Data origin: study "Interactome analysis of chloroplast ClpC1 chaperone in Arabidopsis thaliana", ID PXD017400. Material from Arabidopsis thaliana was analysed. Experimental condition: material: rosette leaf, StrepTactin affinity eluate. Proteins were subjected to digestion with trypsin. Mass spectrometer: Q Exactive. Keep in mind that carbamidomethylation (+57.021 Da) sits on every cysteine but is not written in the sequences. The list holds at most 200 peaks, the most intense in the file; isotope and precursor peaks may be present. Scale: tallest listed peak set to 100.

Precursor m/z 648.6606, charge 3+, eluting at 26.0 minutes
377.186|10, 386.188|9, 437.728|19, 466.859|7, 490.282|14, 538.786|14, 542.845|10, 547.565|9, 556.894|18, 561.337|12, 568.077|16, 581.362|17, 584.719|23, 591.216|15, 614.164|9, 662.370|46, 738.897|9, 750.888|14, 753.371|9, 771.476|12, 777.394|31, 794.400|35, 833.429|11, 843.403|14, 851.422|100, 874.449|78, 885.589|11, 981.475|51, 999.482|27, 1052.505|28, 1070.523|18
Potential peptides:
#1 ELNSGLRNDAPDTAIAMR [90%]
Chemical formula: C79H134N26O29S
Calculated mass: 1942.9531 Da
Mass error: +3.5 ppm
Explained intensity: 66%
Bonds covered: 8 of 17
Fragment matches:
mz,ion
490.28,y4
662.37,y6
777.39,y7
874.45,y8
437.73,y8^2
750.89,y14^2
794.40,y15^2
851.42,y16^2
999.48,b9
1070.52,b10
981.48,b9-H2O
1052.51,b10-H2O